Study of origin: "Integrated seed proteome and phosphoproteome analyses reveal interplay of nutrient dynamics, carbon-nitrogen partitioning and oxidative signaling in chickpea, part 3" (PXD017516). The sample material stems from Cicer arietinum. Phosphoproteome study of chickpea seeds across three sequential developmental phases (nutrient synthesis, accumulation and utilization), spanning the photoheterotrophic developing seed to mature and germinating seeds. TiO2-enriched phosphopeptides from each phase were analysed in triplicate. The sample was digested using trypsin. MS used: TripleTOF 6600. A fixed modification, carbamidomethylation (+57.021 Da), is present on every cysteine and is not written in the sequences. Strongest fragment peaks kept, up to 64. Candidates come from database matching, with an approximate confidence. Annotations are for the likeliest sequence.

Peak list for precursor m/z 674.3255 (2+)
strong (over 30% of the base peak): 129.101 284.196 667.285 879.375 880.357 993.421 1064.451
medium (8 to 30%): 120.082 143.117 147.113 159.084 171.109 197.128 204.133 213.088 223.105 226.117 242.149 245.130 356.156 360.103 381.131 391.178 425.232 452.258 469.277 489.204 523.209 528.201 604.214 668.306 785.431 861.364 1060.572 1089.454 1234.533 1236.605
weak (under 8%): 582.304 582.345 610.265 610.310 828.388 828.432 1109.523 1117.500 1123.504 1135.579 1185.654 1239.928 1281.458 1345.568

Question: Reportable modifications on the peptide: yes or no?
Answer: None to report.

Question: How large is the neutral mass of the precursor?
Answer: The value is 1346.636 Da, the product of (m/z − 1.00728) and 2.

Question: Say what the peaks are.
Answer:
y1	147.11
y3	391.18
y5	667.29
y7	879.38
y8	993.42
y9	1064.45
b2	171.11
b3	284.20
b5	469.28
b8	828.43
y1-18	129.10
y7-18	861.36
b5-17	452.26
a2	143.12
internal PD	213.09
internal GIA	242.15
immonium F	120.08

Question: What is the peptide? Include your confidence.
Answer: LGIANPDFEDEK 0.99

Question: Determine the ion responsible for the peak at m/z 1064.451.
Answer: Ion: y9. m/z: 1064.451. Corresponds to the last 9 residues (ANPDFEDEK), charge 1+.

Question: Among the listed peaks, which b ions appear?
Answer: b2, b3, b5 and b8.